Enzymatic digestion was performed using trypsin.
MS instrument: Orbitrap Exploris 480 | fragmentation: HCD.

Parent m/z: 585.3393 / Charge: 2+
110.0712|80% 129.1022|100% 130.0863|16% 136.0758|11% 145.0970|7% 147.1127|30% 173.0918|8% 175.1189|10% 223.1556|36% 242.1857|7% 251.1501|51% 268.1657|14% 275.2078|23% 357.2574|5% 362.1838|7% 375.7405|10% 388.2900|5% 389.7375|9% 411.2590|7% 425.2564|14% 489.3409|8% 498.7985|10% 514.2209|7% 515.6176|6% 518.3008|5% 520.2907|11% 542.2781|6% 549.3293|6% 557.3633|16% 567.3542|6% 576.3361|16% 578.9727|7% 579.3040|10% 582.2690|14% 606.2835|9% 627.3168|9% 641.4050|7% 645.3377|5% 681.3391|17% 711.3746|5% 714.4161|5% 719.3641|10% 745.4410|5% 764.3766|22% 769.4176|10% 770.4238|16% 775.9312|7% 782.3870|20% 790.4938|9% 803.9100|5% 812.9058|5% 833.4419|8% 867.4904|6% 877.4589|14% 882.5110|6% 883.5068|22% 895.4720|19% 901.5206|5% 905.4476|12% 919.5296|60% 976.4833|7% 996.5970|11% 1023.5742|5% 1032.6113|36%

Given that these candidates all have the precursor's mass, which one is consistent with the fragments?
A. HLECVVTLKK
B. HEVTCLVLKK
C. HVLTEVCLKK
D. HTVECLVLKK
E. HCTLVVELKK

Answer: A
Count of matched b and y ions: 12 for A, 7 for B, 7 for C, 7 for D and 7 for E.

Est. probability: 99%
Assigned peaks:
y1-18	129.1022
Imm-H	110.0712
y8	919.5296
b2	251.1501
a2	223.1556
y9	1032.6113
y1	147.1127
y2	275.2078
b7-18	764.3766
b7	782.3870
b8	895.4720
b6	681.3391
y1-17	130.0863
parent-18(2+)	576.3361
b8-18	877.4589
b5	582.2690
y4	489.3409
int LK	242.1857
b3-18	362.1838
y3	388.2900
y8-18	901.5206
b9	1023.5742
Further peaks fit a co-eluting peptide: RKTAIAHAWLTEGSGR, charge 3, m/z 585.32; its peaks: y1 175.1189, y6 606.2835, b6 641.4050, y7 719.3641, y8 905.4476, y9 976.4833